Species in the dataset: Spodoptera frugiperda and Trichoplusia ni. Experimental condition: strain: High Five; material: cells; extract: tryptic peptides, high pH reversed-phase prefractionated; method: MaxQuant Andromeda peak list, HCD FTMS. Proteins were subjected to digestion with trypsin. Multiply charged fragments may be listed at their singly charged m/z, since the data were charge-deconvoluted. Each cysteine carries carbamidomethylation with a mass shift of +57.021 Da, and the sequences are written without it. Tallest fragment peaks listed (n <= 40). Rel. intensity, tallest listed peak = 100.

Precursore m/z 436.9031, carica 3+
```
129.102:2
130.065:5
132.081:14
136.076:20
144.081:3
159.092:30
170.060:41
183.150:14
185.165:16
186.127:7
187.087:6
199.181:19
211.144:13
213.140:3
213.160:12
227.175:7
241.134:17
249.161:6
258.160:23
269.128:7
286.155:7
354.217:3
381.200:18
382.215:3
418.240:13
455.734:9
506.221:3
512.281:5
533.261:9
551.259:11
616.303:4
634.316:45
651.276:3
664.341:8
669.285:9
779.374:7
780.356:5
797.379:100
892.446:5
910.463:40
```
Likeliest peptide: WVLLYTDRDK [high]
Precursor error: +0.1 ppm
Share of listed intensity explained: 66%
Backbone bonds with an ion: 6 of 9
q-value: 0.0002
Protein: Piwi-like protein Ago3 (LOC113491833, A0A7E5V964)
Organism: Trichoplusia ni
Order taken from the database: W1-V2, R8-K10
Annotation:
129.102 y1-H2O
136.076 imm. Y
159.092 imm. W
185.165 int(VL-CO)
199.181 int(LL-CO)
213.160 int(VL)
227.175 int(LL)
258.160 a2
286.155 b2
418.240 y3
455.734 y7²⁺
512.281 y8²⁺
533.261 y4
616.303 y5-H2O
634.316 y5
779.374 y6-H2O
780.356 y6-NH3
797.379 y6
892.446 y7-H2O
910.463 y7